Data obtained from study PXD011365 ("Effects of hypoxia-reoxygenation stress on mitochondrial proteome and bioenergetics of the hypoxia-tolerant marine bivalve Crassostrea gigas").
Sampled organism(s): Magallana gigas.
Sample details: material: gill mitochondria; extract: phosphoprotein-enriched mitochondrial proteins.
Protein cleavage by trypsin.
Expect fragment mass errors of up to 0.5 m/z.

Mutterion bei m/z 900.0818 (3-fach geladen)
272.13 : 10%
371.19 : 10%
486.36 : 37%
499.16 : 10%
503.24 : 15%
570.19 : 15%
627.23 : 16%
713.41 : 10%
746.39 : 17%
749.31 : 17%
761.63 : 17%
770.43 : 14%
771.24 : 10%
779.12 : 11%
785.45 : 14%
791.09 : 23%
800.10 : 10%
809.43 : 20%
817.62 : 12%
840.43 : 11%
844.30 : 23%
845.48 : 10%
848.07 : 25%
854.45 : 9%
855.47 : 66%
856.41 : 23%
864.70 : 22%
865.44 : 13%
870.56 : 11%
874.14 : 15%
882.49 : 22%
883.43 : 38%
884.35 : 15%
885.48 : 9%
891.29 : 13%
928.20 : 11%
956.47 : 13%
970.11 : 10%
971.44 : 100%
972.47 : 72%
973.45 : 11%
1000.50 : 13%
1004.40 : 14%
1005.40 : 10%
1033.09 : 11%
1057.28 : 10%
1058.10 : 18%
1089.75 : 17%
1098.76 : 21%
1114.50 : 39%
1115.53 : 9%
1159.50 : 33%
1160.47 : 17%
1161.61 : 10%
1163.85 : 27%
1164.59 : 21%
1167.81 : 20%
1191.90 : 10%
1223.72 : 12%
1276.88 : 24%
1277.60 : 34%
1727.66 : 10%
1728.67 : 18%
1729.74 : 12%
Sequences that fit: {"MIEEPLMC(cam)AYC(cam)VTEPGAGSDVAGIK": "strong"}
Mods: carbamidomethylation on C8 and carbamidomethylation on C11; Formula: C114H184N28O39S4; Mass error: +2.9 ppm; Cleavages seen: 11 of 24; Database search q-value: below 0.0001; From protein: Medium-chain specific acyl-CoA dehydrogenase, mitochondrial (A0A8W8KTG8); Residues whose order the peaks leave open: M1-E4, P5-L6, A9-V12, P15-G16, G18-A22, G23-I24
Annotated peaks:
371.19	y4-NH3
486.36	y11^2+
503.24	b4
713.41	b6
746.39	y8
749.31	b12^2+
800.10	b13^2+
817.62	y9
844.30	b7
845.48	b7 M+1
848.07	y17^2+
855.47	b14-H2O^2+
864.70	b14^2+
928.20	y18^2+
971.44	y11
972.47	y11 M+1
1004.40	b8
1098.76	y21^2+
1191.90	b22^2+
1276.88	b24^2+
1727.66	b14